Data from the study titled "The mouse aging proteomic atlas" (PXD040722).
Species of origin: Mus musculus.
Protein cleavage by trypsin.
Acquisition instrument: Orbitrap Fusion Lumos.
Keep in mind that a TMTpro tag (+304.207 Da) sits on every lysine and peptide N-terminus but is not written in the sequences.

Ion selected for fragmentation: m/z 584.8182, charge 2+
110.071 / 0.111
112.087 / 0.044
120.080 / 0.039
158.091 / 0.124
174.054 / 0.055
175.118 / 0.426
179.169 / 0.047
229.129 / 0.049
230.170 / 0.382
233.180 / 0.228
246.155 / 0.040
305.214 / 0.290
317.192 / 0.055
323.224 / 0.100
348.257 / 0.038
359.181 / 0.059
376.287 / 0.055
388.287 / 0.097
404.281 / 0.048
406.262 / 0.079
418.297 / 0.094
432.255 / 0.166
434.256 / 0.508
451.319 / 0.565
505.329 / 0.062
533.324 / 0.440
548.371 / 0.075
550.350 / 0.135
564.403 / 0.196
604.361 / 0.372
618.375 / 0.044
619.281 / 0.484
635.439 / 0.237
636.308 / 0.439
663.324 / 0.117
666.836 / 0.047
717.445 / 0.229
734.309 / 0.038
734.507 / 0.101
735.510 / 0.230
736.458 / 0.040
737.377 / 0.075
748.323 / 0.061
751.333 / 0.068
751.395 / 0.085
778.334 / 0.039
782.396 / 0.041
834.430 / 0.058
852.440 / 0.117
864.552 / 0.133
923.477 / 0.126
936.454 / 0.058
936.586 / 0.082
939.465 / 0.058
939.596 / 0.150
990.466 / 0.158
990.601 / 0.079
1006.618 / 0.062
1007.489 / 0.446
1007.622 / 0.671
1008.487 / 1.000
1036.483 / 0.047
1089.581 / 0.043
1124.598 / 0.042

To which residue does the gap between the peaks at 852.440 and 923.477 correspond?
The spacing comes out at 71.037. That corresponds to alanine (A), residue mass 71.037.

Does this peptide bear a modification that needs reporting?
Yes, list dioxidation on W3.

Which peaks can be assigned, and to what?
[(112.087, "Imm-R-NH3"), (158.091, "y(1)-NH3"), (175.118, "y(1)"), (229.129, "y(2)-NH3"), (246.155, "y(2)"), (305.214, "tag ion"), (317.192, "y(3)"), (418.297, "b(1)"), (505.329, "a(2)"), (533.324, "b(2)"), (619.281, "y(5)-NH3"), (636.308, "y(5)"), (734.309, "y(6)-NH3"), (751.333, "y(6)"), (751.395, "b(3)"), (834.430, "b(4)-H2O"), (852.440, "b(4)"), (923.477, "b(5)")]

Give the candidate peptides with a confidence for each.
IDW(+31.99)TAAR
Match confidence: probable, 90%

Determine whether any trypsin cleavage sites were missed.
The peptide contains none.